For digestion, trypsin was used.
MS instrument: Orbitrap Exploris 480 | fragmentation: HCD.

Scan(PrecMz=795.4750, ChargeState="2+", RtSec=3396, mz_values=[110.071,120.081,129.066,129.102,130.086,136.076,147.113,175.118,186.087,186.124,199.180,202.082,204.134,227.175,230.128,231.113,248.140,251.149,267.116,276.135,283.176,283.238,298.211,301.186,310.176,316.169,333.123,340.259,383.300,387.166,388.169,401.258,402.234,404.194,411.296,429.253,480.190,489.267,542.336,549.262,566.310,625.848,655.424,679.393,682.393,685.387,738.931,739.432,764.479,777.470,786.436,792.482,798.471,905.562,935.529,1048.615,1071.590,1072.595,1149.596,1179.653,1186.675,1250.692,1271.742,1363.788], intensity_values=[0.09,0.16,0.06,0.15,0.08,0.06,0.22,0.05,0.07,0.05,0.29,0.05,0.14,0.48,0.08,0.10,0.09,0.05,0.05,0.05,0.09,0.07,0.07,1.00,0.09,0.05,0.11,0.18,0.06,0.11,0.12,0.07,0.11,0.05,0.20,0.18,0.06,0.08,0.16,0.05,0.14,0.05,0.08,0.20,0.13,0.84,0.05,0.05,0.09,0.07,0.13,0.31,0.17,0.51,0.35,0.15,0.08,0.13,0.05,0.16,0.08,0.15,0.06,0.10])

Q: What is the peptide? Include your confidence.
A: LLLAMLHIPVSTPGK
Estimated probability: 99%
Lower-ranked matches: none in contention

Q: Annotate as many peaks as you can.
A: 110.071 = imm H, 129.102 = y1-H2O, 130.086 = y1-NH3, 147.113 = y1, 186.124 = y2-H2O, 199.180 = a2, 204.134 = y2, 227.175 = b2, 251.149 = int LH, 283.176 = y3-H2O, 298.211 = int LLA, 301.186 = y3, 316.169 = int LAM, 340.259 = b3, 383.300 = a4, 402.234 = y4, 411.296 = b4, 429.253 = int LLAM, 489.267 = y5, 542.336 = b5, 625.848 = y12²⁺, 655.424 = b6, 682.393 = y13²⁺, 685.387 = y7, 738.931 = y14²⁺, 739.432 = y14²⁺ iso1, 764.479 = a7, 792.482 = b7, 798.471 = y8, 905.562 = b8, 935.529 = y9, 1048.615 = y10, 1179.653 = y11, 1250.692 = y12, 1271.742 = b12-H2O

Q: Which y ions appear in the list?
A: y1, y2, y3, y4, y5, y7, y8, y9, y10, y11, y12, y13 and y14.

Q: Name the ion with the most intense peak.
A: The ion y3 accounts for m/z 301.186: the last 3 residues (PGK), charge 1+.

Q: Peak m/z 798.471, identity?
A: The annotation at m/z 798.471 is y8, which stands for the last 8 residues (IPVSTPGK), charge 1+.